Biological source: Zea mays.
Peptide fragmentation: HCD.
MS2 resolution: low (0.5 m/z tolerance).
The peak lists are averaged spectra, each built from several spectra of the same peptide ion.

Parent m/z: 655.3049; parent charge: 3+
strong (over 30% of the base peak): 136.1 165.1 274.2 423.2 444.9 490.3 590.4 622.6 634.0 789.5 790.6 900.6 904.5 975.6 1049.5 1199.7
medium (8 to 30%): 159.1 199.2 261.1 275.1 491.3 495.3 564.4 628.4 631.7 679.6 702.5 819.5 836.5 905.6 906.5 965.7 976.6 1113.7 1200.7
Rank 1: M(+15.99)QM(+15.99)VGWSHADSIVTGQGK
Confidence: 90%
Other possibilities: none found
Modifications: oxidation on M1 and oxidation on M3; Elemental formula: C82H130N24O28S2; Monoisotopic mass: 1962.8928 Da; Residues the ladder does not order: M1-M3, V4-W6, S7-H8, I12-V13, T14-K18
Fragment ions:
  159.1 Imm-W
  423.2 b3
  490.3 y5
  491.3 y5 iso1
  495.3 b8^2+
  631.7 b11^2+
  679.6 b12-18^2+
  702.5 y7
  789.5 y8
  790.6 y8 iso1
  904.5 y9
  905.6 y9 iso1
  975.6 y10
  976.6 y10 iso1
  1199.7 y12
  1200.7 y12 iso1